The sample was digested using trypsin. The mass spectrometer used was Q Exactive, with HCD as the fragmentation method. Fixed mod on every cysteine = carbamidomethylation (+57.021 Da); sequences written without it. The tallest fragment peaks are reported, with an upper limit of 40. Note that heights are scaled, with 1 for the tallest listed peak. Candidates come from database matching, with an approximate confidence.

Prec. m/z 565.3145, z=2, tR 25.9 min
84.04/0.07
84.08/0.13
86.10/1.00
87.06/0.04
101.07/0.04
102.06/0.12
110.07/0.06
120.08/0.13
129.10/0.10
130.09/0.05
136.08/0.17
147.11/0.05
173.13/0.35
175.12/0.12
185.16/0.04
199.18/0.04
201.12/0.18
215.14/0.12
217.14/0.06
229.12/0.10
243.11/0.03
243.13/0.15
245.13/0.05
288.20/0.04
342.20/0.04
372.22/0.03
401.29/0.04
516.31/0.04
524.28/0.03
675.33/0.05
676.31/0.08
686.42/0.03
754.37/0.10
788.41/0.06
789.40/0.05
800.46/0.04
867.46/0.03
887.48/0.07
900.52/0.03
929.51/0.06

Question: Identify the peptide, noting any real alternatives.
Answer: SIENGIDIIR, probability 99%

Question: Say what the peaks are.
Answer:
- imm L/I, 86.10
- a(2), 173.13
- b(2), 201.12
- int IE, 243.13
- int IE-CO, 215.14
- y(1), 175.12
- imm E, 102.06
- int ID, 229.12
- imm E-H2O, 84.04
- y(8), 929.51
- imm N, 87.06
- y(4), 516.31
- y(7), 800.46
- y(3), 401.29
- y(2), 288.20
- int IDI, 342.20
- y(6), 686.42